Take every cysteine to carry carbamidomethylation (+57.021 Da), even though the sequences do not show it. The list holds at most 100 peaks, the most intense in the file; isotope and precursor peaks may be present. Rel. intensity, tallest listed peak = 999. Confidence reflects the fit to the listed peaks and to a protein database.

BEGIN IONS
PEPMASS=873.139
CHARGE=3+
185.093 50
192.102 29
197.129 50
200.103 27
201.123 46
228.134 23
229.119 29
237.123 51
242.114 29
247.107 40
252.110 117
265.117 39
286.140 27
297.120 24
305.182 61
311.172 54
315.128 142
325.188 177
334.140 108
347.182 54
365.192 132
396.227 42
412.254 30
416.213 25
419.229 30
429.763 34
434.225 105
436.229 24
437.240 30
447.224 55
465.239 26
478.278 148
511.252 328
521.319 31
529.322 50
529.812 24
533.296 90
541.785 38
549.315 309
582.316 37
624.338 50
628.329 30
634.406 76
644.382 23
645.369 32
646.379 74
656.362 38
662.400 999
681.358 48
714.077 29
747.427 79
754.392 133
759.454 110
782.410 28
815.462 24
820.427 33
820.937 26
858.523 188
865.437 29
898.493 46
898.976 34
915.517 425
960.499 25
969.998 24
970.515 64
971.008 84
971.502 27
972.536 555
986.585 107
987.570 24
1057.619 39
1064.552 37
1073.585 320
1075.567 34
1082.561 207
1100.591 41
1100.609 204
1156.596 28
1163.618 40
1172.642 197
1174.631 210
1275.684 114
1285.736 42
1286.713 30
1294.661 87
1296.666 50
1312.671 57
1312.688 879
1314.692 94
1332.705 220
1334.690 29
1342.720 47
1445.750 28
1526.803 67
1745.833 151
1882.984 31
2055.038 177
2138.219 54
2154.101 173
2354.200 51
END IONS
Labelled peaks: 305.182 y3+ +SAK, 434.225 y4+ +E, 533.296 y5+ +V, 646.379 y6+ +L, 747.427 y7+ +T, 915.517 y9+ +PA, 972.536 y10+ +G, 1073.585 y11+ +T, 1174.631 y12+ +T, 1275.684 y13+ +T, 1332.705 y14+ +G, 252.110 b2+ +HN, 365.192 b3+ +I, 478.278 b4+ +I, 549.315 b5+ +A, 662.400 b6+ +L, 759.454 b7+ +P, 858.523 b8+ +V, 429.763 b8++, 986.585 b9+ +Q, 1057.619 b10+ +A, 1172.642 b11+ +D, 1285.736 b12+ +L, 201.123 y2-NH3+, 416.213 y4-H2O+, 898.493 y9-NH3+, 1314.692 y14-H2O+, 969.998 y20-NH3++, 347.182 b3-H2O+, 644.382 b6-H2O+, 645.369 b6-NH3+, 521.319 a5+, 634.406 a6+, 197.129 int. PV, 200.103 int. QA, 228.134 int. NI, 229.119 int. DL, 286.140 int. DLG, 315.128 int. QAD, 325.188 int. PVQ, 396.227 int. PVQA, 412.254 int. NIIA, 511.252 int. PVQAD, 624.338 int. PVQADL
Assignment: HNIIALPVQADLGTTTGPATLVESAK
Chance of being right: 90%
Next best: none
Mods: none; Formula: C115H193N31O38; Calculated monoisotopic mass: 2616.4123 Da; Backbone bonds with an ion: 21 of 25; From protein: Ketoreductase domain-containing protein (BJF96_g2648, A0A366PSU0); Position in protein: 58-83; Measured neutral mass: 2616.395 Da; Order not fixed by the main ion series: H1-N2, P18-A19, S24-K26

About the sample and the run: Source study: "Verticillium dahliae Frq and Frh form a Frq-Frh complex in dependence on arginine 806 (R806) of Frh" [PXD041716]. The sample was sourced from Verticillium dahliae JR2. Sample conditions: strain: JR2; material: mycelium; medium: simulated xylem medium; time: 2 days; extract: GFP pull-down eluate. Protein digestion was performed with trypsin. Spectra were acquired on Q Exactive HF. Processing: isotope clusters collapsed and converted to charge 1; other peaks left as measured.